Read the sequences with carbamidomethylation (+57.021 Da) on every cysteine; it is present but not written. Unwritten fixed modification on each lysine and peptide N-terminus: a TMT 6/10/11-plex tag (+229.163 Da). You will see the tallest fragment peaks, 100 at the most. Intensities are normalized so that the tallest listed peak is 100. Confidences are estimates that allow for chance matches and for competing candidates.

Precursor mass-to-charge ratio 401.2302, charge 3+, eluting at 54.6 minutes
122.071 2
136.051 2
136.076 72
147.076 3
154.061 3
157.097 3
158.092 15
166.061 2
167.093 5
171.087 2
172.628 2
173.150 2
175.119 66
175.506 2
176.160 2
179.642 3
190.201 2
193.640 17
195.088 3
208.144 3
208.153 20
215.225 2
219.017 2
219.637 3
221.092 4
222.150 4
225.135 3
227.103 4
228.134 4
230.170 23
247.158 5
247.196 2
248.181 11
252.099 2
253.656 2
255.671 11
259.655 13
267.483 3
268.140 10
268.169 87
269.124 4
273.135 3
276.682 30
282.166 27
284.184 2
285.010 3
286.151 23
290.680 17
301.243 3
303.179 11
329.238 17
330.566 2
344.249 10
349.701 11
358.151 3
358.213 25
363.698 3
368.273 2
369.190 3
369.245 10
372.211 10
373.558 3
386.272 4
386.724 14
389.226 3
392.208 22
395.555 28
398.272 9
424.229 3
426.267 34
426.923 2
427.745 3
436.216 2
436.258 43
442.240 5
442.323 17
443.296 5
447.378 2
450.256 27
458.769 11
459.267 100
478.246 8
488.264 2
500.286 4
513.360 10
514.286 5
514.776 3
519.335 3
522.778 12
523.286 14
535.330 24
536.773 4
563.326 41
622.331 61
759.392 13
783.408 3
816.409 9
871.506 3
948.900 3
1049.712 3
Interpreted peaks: 175.119 [y1] | 303.179 [y2] | 459.267 [y4] | 622.331 [y5] | 759.392 [y6] | 816.409 [y7] | 386.272 [b1] | 193.640 [b1++] | 443.296 [b2] | 222.150 [b2++] | 290.680 [b3++] | 372.211 [b4++] | 450.256 [b6++] | 514.286 [b7++] | 158.092 [y1-NH3] | 286.151 [y2-NH3] | 442.240 [y4-NH3] | 426.267 [b2-NH3] | 563.326 [b3-NH3] | 282.166 [b3-NH3++] | 363.698 [b4-NH3++] | 783.408 [b5-NH3] | 392.208 [b5-NH3++] | 395.555 [precursor-NH3+++] | 157.097 [int(GV)] | 167.093 [int(GH-CO)] | 195.088 [int(GH)] | 221.092 [int(YG)] | 228.134 [int(VQ)] | 358.151 [int(GHY)] | 136.076 [Imm-Y] | 230.170 [whole tag]
Sequence: RGHYGVQR - 99%
PTMs: only the fixed ones; Molecular formula: C49[13C]4H85N18[15N]O13; Precursor error: +0.7 ppm; From protein: Insulin-like growth factor-binding protein 7 (IGFBP7, Q16270); Protein positions: 198-205; Taxon: Homo sapiens; Precursor neutral mass: 1200.669 Da

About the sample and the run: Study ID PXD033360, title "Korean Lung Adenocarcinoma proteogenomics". This one is from Homo sapiens. Recorded for this sample: material: lung tissue; clinical group: never-smoker lung adenocarcinoma without EGFR or ALK alteration; extract: tryptic peptides, high-pH reversed-phase fraction, global proteome; fraction: 7. Proteins were cut into peptides with trypsin. The mass spectrometer used was Q Exactive, with HCD as the fragmentation method.